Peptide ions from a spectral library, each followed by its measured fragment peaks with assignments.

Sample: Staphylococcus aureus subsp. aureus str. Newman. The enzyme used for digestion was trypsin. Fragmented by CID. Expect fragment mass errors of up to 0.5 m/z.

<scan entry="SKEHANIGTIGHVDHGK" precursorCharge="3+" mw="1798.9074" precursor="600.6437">
<moz>323.11 341.16 346.46 469.83 482.16 501.67 517.49 523.37 526.36 555.04 556.35 558.50 565.34 576.18 582.45 583.35 588.58 591.61 651.26 660.04 664.25 692.32 719.31 720.09 721.56 728.58 730.53 731.36 749.36 750.35 775.52 779.06 780.21 784.17 793.10 794.11 798.92 827.49 836.70 837.56</moz>
<rel>0.049 0.128 0.055 0.067 0.073 0.080 0.071 0.067 0.077 0.137 0.051 0.095 0.052 0.054 0.346 0.089 1.000 0.092 0.061 0.085 0.064 0.071 0.087 0.070 0.130 0.325 0.574 0.074 0.214 0.080 0.051 0.075 0.051 0.231 0.354 0.061 0.056 0.157 0.121 0.052</rel>
<assignment>"y3-H2O+" "y3+" "" "b9++" "b4+" "" "" "" "b10++" "b11++" "" "y11-H2O++" "" "" "" "" "" "" "" "y13++" "" "y6+" "y14-H2O++" "" "b14-H2O++" "y14++" "b14++" "" "y7+" "y7+ isotope" "" "" "" "" "y15++" "" "b15++" "b16++" "" ""</assignment>
</scan>
ID confidence: secure